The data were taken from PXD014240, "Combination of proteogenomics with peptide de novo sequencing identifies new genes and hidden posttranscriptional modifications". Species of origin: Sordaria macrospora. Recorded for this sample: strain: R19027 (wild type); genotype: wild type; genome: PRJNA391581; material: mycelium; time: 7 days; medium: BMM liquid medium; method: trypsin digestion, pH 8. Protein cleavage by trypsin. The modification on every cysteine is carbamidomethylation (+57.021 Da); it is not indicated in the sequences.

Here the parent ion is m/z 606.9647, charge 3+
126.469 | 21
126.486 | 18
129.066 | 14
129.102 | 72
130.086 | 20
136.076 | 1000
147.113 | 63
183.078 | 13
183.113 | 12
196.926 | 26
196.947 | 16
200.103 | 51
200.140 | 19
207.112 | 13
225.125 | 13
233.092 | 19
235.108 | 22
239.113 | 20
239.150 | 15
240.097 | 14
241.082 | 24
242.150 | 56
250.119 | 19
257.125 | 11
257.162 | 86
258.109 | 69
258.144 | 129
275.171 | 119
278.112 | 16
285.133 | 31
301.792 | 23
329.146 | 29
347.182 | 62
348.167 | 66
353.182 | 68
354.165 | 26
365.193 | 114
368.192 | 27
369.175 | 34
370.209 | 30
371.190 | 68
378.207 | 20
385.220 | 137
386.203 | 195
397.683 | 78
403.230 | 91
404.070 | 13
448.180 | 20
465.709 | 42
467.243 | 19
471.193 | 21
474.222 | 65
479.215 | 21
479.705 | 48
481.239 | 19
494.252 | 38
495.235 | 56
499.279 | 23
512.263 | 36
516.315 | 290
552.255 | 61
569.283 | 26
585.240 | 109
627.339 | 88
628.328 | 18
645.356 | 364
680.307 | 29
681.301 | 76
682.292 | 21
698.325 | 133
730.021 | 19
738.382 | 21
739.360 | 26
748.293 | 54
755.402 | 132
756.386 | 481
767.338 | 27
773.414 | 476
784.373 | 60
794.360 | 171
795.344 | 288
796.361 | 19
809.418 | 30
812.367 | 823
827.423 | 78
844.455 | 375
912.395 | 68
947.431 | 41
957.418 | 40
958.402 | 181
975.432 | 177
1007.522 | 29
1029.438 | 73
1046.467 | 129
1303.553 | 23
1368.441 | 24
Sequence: QVHFGENYAQELQQK
Estimated probability: 99%
PTMs: none | Chemical formula: C80H119N23O26 | Precursor error: +1.4 ppm | Intensity explained: 89% | Bonds covered: 12 of 14 | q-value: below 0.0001 | Observed mass: 1817.872 Da
Peaks accounted for: 129.102: y1-H2O; 130.086: y1-NH3; 136.076: imm(Y); 147.113: y1; 200.103: int AQ; 200.140: a2; 207.112: int YA-CO; 235.108: int YA; 240.097: int QE-H2O; 242.150: int LQ; 250.119: int NY-CO; 257.125: int QQ; 257.162: y2-H2O; 258.109: int QE; 258.144: y2-NH3; 275.171: y2; 278.112: int NY; 285.133: int HF; 329.146: int AQE; 347.182: b3-H2O; 348.167: b3-NH3; 353.182: int QEL-H2O; 365.193: b3; 370.209: int LQQ; 371.190: int QEL; 378.207: y6-H2O^2; 385.220: y3-H2O; 386.203: y3-NH3; 397.683: b7-H2O^2; 403.230: y3; 448.180: int FGEN; 479.215: b8-H2O^2; 479.705: b8-NH3^2; 494.252: b4-H2O; 495.235: b4-NH3; 512.263: b4; 516.315: y4; 552.255: b5-NH3; 569.283: b5; 627.339: y5-H2O; 628.328: y5-NH3; 645.356: y5; 680.307: b6-H2O; 681.301: b6-NH3; 698.325: b6; 755.402: y6-H2O; 756.386: y6-NH3; 773.414: y6; 784.373: a7; 794.360: b7-H2O; 795.344: b7-NH3; 812.367: b7; 827.423: y7-NH3; 844.455: y7; 947.431: a8; 957.418: b8-H2O; 958.402: b8-NH3; 975.432: b8; 1007.522: y8; 1029.438: b9-NH3; 1046.467: b9